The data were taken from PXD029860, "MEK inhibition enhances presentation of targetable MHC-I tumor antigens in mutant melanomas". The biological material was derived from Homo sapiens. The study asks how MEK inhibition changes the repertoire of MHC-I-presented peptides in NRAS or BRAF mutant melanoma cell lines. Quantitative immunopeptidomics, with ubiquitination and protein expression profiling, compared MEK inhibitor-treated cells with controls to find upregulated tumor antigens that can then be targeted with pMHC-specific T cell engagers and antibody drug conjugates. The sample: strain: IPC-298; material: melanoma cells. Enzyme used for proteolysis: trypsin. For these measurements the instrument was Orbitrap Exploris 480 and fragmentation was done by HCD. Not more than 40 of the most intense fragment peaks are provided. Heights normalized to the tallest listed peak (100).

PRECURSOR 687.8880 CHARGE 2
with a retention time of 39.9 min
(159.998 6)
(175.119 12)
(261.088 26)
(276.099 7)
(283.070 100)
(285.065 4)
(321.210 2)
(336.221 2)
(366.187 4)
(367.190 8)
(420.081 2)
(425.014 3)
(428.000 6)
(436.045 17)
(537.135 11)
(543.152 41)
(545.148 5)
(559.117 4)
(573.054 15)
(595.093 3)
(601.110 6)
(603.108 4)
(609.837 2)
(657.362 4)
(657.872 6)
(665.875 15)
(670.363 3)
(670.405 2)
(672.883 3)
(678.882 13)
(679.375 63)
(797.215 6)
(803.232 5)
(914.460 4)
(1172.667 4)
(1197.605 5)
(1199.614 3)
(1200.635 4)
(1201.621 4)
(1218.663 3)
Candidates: unknown
Measured neutral mass: 1373.761 Da